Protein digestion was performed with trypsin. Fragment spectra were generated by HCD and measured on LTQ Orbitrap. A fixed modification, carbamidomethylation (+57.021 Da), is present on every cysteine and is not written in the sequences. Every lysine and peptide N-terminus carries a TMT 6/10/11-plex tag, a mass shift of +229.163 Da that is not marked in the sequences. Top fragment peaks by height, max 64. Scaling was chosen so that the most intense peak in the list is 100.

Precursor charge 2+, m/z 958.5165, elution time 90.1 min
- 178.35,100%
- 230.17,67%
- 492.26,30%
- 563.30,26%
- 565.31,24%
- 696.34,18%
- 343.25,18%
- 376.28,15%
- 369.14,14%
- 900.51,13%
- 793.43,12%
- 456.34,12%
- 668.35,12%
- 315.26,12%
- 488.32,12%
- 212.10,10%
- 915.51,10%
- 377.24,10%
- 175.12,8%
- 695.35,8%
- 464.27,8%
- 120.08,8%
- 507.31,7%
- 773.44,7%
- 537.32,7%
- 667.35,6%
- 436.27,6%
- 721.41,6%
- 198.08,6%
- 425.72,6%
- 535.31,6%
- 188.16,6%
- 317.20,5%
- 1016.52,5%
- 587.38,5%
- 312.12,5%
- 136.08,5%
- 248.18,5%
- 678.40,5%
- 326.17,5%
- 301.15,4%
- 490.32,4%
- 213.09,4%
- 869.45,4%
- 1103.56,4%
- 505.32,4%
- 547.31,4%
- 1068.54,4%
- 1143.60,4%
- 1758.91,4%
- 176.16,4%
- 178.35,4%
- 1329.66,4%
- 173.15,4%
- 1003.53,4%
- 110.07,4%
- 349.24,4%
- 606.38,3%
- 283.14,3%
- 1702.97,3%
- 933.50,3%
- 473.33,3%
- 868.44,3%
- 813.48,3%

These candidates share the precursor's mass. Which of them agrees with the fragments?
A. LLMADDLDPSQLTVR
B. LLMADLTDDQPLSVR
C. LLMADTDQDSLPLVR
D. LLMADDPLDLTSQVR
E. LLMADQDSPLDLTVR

E
b and y ions with a match: 8 for A, 7 for B, 8 for C, 7 for D and 12 for E.

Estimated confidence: 99%
Identified fragments:
175.12  y1
488.32  y4
813.48  y7
900.51  y8
1143.60  y10
1329.66  y12
343.25  b1
456.34  b2
587.38  b3
773.44  b5
1016.52  b7
1103.56  b8
563.30  y10-H2O²⁺
315.26  a1
326.17  internal-PLD
230.17  cleaved tag